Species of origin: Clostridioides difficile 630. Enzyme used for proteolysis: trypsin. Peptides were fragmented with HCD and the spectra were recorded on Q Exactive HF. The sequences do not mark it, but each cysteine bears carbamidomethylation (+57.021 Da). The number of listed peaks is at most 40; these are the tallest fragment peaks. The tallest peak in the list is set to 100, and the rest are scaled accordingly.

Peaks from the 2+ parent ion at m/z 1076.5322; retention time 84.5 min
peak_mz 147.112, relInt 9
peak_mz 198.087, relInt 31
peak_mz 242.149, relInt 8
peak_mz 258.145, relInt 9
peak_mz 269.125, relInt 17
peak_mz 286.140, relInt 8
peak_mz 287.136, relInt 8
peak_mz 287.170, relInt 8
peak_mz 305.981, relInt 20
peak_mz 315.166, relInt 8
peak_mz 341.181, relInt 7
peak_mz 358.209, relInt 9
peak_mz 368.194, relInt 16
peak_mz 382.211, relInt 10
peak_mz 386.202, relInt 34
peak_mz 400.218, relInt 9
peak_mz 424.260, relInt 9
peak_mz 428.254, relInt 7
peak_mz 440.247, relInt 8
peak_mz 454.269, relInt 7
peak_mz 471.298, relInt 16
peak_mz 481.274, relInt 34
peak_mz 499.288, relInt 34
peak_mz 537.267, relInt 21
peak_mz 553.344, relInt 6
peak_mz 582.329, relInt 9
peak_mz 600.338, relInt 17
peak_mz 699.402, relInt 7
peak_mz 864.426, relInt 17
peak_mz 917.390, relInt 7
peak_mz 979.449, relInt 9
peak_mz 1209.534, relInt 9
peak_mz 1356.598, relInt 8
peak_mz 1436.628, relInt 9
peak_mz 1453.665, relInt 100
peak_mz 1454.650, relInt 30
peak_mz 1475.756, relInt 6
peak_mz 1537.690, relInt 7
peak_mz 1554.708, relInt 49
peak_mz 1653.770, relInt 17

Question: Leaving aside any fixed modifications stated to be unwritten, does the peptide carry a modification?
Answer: Modifications to report: none.

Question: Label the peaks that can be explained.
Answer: 147.112 y1; 198.087 b3-H2O; 242.149 int AVA; 258.145 y2-H2O; 287.170 a4; 315.166 b4; 358.209 a5; 368.194 b5-H2O; 386.202 b5; 481.274 b6-H2O; 499.288 b6; 537.267 y4; 699.402 b8; 864.426 y7; 979.449 y8; 1209.534 y10; 1356.598 y11; 1436.628 y12-NH3; 1453.665 y12; 1537.690 y13-NH3; 1554.708 y13; 1653.770 y14

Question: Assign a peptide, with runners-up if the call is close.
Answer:
- GSAVALVTPFTEDNNVNFEK | very high, 99%